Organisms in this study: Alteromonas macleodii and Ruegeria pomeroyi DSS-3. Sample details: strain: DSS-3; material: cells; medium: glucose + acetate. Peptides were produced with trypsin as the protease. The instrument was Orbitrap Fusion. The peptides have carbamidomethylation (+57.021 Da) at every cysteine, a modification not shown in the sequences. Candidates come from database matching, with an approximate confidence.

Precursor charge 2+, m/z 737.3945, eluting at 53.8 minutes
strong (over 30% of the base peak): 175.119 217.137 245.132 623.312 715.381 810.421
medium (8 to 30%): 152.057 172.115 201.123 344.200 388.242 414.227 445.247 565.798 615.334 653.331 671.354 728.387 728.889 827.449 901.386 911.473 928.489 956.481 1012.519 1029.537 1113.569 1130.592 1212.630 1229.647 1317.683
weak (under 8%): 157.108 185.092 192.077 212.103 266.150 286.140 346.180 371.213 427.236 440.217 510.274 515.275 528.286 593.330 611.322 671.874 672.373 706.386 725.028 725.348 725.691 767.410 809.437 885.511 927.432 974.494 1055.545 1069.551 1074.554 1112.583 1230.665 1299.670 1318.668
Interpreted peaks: y1-H2O 157.108, y1 175.119, int. VT 201.123, int. PN 212.103, a2 217.137, b2 245.132, int. VEG 286.140, b3 344.200, y3-NH3 371.213, y3 388.242, y7 2+ 414.227, b4-H2O 427.236, int. PNVE 440.217, b4 445.247, y9 2+ 515.275, b5-H2O 528.286, y10 2+ 565.798, y11 2+ 615.334, int. PNVEGR 653.331, y12 2+ 671.874, y12 2+ 13C 672.373, precursor-H2O 2+ 728.387, precursor-NH3 2+ 728.889, y7-H2O 809.437, y7-NH3 810.421, y7 827.449, y8-NH3 911.473, y8 928.489, y9-NH3 1012.519, y9 1029.537, y10-H2O 1112.583, y10-NH3 1113.569, y10 1130.592, y11-NH3 1212.630, y11 1229.647, b12 1299.670
Best hit: MIVTTTPNVEGRR
Match confidence: 0.99
Alternative assignments: none
Modifications: none
Molecular formula: C61H108N20O20S
Calculated mass: 1472.7769 Da
Bonds covered: 8 of 12
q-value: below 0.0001
Organism: Ruegeria pomeroyi
Stretches of unproven order: P7-E10, G11-R12